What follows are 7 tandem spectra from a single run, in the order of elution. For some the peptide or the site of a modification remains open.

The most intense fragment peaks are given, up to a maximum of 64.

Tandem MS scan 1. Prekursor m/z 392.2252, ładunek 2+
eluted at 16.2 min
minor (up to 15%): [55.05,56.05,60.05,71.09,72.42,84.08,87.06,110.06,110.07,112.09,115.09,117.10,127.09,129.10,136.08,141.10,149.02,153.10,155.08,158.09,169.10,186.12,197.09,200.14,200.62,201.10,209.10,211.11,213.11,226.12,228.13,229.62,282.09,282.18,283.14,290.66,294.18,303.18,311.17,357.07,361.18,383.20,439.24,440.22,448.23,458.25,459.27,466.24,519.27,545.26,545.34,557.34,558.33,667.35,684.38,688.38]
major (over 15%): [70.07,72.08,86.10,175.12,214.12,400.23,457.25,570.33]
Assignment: VNIGPGAR
Match probability: 99%
Not ruled out: -
Modifications: none; Monoisotopic mass: 782.4399 Da; Matched intensity: 72%; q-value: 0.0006; Source protein: Uncharacterized protein (NITMOv2_1400, A0A0K2GB61); Position in protein: 54-61
Fragment annotation: 72.08: immonium V | 214.12: b2 | 457.25: y5 | 86.10: immonium L/I | 70.07: immonium P | 400.23: y4 | 570.33: y6 | 175.12: y1 | 197.09: b2-NH3 | 200.14: internal NI-CO | 186.12: a2 | 440.22: y5-NH3 | 200.62: y4^2 | 228.13: internal NI | 684.38: y7 | 383.20: y4-NH3 | 158.09: y1-NH3 | 87.06: immonium N | 127.09: internal GP-CO | 155.08: internal GP | 112.09: immonium R-NH3 | 226.12: internal PGA | 303.18: y3 | 667.35: y7-NH3 | 283.14: internal GPGA

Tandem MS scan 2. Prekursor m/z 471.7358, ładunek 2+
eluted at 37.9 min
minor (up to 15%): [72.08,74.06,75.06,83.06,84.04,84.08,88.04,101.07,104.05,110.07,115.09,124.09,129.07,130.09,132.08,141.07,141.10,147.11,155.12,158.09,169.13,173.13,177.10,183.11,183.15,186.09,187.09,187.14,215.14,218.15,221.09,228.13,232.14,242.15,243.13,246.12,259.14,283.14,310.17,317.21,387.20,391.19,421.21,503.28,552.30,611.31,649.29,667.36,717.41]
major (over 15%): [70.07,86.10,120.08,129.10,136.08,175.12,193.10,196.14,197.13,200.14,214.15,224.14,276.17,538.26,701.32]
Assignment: QLYFDTR
Match probability: 99%
Not ruled out: -
Modifications: none; Monoisotopic mass: 941.4607 Da; Matched intensity: 55%; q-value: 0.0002; Source protein: Methylamine utilization protein MauG (ccA1, A0A0K2G8U7); Position in protein: 50-56
Fragment annotation: 136.08: immonium Y | 276.17: y2 | 86.10: immonium L/I | 701.32: y5 | 224.14: b2-H2O | 214.15: a2 | 120.08: immonium F | 175.12: y1 | 538.26: y4 | 101.07: a1 | 84.04: immonium Q-NH3 | 391.19: y3 | 158.09: y1-NH3 | 259.14: y2-NH3 | 649.29: b5-H2O | 242.15: b2 | 88.04: immonium D | 387.20: b3-H2O | 74.06: immonium T

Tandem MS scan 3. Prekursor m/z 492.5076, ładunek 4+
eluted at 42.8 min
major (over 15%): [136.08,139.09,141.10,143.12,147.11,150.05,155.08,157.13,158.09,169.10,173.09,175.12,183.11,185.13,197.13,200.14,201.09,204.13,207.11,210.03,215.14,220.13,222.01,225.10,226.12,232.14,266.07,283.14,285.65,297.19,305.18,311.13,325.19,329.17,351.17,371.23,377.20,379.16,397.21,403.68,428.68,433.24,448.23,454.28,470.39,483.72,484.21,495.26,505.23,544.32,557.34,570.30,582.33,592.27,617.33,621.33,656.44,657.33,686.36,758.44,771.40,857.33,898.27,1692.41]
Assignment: QAEIALKEGAEAVSHGATGK
Match probability: 90%
Not ruled out: -
Modifications: none; Monoisotopic mass: 1966.0120 Da; Matched intensity: 18%; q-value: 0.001; Source protein: Argininosuccinate synthase (argG, A0A0K2G8A9); Position in protein: 105-124
Fragment annotation: 657.33: y7 | 433.24: y5 | 147.11: y1 | 570.30: y6 | 495.26: b5-H2O | 329.17: y7^2 | 305.18: y3 | 311.13: b3-H2O | 204.13: y2 | 285.65: y6^2

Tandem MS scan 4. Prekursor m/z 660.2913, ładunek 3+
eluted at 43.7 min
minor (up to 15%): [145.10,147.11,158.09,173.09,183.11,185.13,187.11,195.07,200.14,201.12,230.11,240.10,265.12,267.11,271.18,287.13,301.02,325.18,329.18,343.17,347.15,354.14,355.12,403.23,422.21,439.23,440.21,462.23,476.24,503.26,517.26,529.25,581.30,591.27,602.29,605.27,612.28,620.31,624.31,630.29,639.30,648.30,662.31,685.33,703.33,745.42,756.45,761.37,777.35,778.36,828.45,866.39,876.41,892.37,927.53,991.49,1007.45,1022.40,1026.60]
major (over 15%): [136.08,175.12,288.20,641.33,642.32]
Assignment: [Acetyl]-MIQNYTYM[Oxidation]DVADNSGAK
Match probability: 65%
Not ruled out: [Acetyl]-M[Oxidation]IQNYTYMDVADNSGAK (confidence 25%)
The peaks do not settle the modification site.
Source protein: Large ribosomal subunit protein uL14 (rplN, A0A0K2G9V3); Position in protein: 1-17
Fragment annotation (best match): 136.08: immonium Y | 230.11: y5-NH3^2 | 662.31: y7 | 200.14: y2-H2O | 147.11: y1 | 761.37: y8 | 476.24: y5 | 591.27: y6 | 201.12: y2-NH3 | 529.25: b4 | 287.13: y6-H2O^2 | 876.41: y9 | 173.09: y4-NH3^2

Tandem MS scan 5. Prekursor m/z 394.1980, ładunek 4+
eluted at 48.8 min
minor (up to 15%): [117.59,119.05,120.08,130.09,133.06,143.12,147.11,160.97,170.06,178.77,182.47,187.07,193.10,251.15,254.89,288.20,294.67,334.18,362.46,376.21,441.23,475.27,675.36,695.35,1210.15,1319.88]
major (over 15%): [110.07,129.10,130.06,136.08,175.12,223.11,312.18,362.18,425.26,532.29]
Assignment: EIHIGYADSYIHR
Match probability: 90%
Not ruled out: -
Modifications: none; Monoisotopic mass: 1572.7685 Da; Matched intensity: 56%; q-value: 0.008; Source protein: Indoleamine 2,3-dioxygenase (NITMOv2_0702, A0A0K2G855); Position in protein: 352-364
Fragment annotation: 136.08: immonium Y | 362.18: b3-H2O | 175.12: y1 | 532.29: b5-H2O | 312.18: y2 | 110.07: immonium H | 425.26: y3 | 475.27: b4-H2O | 187.07: internal AD | 251.15: internal IH | 695.35: b6-H2O | 294.67: y4^2

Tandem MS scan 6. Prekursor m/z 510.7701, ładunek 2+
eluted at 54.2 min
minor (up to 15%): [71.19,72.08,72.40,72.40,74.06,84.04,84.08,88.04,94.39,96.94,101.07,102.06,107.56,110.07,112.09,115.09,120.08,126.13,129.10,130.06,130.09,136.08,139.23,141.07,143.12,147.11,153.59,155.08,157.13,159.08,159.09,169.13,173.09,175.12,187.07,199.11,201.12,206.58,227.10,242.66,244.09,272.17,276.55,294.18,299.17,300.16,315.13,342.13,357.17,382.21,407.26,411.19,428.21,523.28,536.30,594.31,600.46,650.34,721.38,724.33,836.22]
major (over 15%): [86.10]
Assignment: ADIANEIFK
Match probability: 99%
Not ruled out: -
Modifications: none; Monoisotopic mass: 1019.5288 Da; Matched intensity: 57%; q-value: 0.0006; Source protein: Integration host factor subunit alpha (ihfA, A0A0K2GJN3); Position in protein: 4-12
Fragment annotation: 86.10: immonium L/I | 294.18: y2 | 84.08: immonium K-NH3 | 120.08: immonium F | 721.38: y6 | 147.11: y1 | 129.10: y1-H2O | 315.13: internal ANE | 159.08: a2 | 650.34: y5 | 187.07: b2 | 428.21: internal IANE | 102.06: immonium E | 130.09: y1-NH3 | 84.04: immonium E-H2O | 407.26: y3 | 536.30: y4 | 357.17: internal NEI | 244.09: internal NE | 300.16: b3 | 299.17: internal IAN | 88.04: immonium D

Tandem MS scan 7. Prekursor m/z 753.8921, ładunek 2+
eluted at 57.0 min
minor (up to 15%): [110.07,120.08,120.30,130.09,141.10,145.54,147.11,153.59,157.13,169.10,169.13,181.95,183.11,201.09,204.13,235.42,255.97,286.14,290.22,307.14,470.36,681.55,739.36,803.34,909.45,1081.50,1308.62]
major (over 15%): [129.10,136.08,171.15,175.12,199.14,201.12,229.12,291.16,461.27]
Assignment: VVVEGNGLYDAVSGK
Match probability: 90%
Not ruled out: -
Modifications: none; Monoisotopic mass: 1505.7726 Da; Matched intensity: 65%; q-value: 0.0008; Source protein: Uncharacterized protein (NITMOv2_1708, A0A0K2GB04); Position in protein: 6-20
Fragment annotation: 199.14: b2 | 171.15: a2 | 291.16: y3 | 136.08: immonium Y | 129.10: y1-H2O | 461.27: y5 | 201.12: internal VE-CO | 229.12: internal VE | 1308.62: y13 | 739.36: y7 | 204.13: y2 | 130.09: y1-NH3 | 147.11: y1 | 286.14: internal VEG

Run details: The sample was obtained from Nitrospira moscoviensis. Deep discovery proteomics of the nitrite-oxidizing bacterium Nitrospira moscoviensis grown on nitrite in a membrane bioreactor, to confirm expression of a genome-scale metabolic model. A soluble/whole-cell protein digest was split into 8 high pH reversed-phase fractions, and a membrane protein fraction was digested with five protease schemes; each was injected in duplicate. The sample: run type: fraction series; strain: M-1; genome: NZ_CP011801.1; material: cells; medium: NOB mineral salts medium with nitrite; setting: membrane bioreactor, steady state; extract: soluble protein fraction, high pH reversed-phase fractionated; fraction: high pH fraction 3. Digestion enzyme: trypsin. MS/MS acquired on Q Exactive.